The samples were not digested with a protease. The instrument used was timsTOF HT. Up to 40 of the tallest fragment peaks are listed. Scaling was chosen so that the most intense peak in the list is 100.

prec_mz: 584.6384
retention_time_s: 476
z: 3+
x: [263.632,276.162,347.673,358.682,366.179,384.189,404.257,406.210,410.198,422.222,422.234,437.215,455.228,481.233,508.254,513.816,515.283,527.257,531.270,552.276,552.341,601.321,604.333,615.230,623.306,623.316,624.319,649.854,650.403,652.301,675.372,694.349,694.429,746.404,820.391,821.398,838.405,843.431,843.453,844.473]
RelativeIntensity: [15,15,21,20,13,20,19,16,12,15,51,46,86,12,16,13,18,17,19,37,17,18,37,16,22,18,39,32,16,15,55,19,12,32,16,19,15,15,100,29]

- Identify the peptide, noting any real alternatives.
  APGSAAPAAGSAPAAAEEKK (confidence 95%)

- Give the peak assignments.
  - 366.179: b_5-H2O
- 384.189: b_5
- 404.257: y_3
- 422.234: y_8 2+
- 437.215: b_6-H2O
- 455.228: b_6
- 515.283: y_4-H2O
- 552.276: b_7
- 604.333: y_5
- 623.316: b_8
- 675.372: y_6
- 694.349: b_9
- 746.404: y_7
- 820.391: b_11-H2O
- 838.405: b_11
- 843.453: y_8

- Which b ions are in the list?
  b5, b6, b7, b8, b9 and b11.

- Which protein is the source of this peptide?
  Large ribosomal subunit protein P2 (Rplp2, P99027), residues 76 to 95; number of other genes with the same peptide: 1.